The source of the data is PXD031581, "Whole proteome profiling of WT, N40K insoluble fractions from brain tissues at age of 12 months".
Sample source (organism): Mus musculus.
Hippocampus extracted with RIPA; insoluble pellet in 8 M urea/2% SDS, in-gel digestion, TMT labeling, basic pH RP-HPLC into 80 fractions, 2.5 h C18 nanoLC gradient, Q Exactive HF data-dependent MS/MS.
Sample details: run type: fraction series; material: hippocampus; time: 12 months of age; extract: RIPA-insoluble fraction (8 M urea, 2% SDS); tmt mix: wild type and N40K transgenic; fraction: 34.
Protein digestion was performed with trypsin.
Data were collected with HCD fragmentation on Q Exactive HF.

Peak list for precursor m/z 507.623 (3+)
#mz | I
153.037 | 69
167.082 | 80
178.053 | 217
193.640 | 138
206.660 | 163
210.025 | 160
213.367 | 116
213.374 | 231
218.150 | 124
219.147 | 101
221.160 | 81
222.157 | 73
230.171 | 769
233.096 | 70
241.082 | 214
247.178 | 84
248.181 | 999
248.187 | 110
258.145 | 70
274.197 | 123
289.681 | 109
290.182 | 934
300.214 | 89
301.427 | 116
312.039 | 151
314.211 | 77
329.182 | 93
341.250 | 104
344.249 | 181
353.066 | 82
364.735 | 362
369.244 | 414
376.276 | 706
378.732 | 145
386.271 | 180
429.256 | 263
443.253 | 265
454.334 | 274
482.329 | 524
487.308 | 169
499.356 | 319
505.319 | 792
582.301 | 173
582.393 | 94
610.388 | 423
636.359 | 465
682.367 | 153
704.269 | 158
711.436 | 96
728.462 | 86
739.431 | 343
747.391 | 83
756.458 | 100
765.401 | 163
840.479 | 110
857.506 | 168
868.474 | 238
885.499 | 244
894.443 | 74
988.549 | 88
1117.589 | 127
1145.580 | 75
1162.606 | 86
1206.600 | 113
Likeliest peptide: (tmt)-RIQEEMEK(tmt)
Certainty: 0.99
Modified residues: a TMT 6/10/11-plex tag on the N-terminus and a TMT 6/10/11-plex tag on K8; Monoisotopic mass: 1519.8434 Da; Cleavages seen: 7 of 7; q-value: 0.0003; Protein match: Unconventional myosin-VI (Myo6, Q64331); Location: 928-935; Species: Mus musculus; Stretches of unproven order: none
Ion assignments:
ion	m/z
b1(2+)	193.640
whole tag	230.171
b3(2+)	314.211
y1	376.276
b4(2+)	378.732
b1	386.271
b5(2+)	443.253
b2-NH3	482.329
y2-H2O	487.308
b2	499.356
y2	505.319
b3-NH3	610.388
y3	636.359
a4	728.462
b4-NH3	739.431
y4-H2O	747.391
b4	756.458
y4	765.401
a5	857.506
b5-NH3	868.474
b5	885.499
y5	894.443
a7	1117.589
b7	1145.580